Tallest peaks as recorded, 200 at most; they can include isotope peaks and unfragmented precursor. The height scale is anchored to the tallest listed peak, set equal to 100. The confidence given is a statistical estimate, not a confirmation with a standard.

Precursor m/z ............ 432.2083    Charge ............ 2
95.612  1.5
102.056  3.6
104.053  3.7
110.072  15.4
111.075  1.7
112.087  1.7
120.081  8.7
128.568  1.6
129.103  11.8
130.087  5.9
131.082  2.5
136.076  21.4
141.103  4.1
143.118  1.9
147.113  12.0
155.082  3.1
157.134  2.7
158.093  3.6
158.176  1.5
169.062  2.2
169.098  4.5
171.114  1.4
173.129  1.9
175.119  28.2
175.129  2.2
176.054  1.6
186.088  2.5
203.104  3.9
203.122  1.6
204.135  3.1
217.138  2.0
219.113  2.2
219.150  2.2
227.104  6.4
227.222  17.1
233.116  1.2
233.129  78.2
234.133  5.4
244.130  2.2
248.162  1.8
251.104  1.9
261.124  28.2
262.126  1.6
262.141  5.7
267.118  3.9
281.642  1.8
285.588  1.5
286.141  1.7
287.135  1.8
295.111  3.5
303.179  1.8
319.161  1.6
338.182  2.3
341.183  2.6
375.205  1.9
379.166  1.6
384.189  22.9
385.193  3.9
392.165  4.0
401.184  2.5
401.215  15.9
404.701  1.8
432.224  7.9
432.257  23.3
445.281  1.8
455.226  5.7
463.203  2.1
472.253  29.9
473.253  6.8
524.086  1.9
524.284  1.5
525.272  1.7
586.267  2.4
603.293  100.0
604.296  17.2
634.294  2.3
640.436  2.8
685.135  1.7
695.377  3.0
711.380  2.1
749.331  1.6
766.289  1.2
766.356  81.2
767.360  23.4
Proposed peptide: PYMAPER
Estimated probability: 0.98
Modifications: none | Elemental formula: C38H58N10O11S | Intensity explained: 72% | Cleavages seen: 5 of 6 | Residues the ladder does not order: P5-E6
Ion assignments: y1 at 175.119; y3 at 401.215; y4 at 472.253; y5 at 603.293; y6 at 766.356; b2 at 261.124; b3 at 392.165; b4 at 463.203; y1-NH3 at 158.093; y2-NH3 at 287.135; y3-NH3 at 384.189; y4-NH3 at 455.226; y5-NH3 at 586.267; y6-NH3 at 749.331; a2 at 233.129; int AP-CO at 141.103; int AP at 169.098; int PE at 227.104; int YM-CO at 267.118; int YM at 295.111; imm(E) at 102.056; imm(M) at 104.053; imm(R-NH3) at 112.087; imm(Y) at 136.076; a2 isotope at 234.133; b2 isotope at 262.126; y3-NH3 isotope at 385.193; y4 isotope at 473.253; y5 isotope at 604.296; y6 isotope at 767.360

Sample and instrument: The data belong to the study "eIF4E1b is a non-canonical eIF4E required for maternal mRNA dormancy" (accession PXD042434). The sample was taken from Danio rerio. Digestion was done with trypsin. Fragment ions were generated by HCD.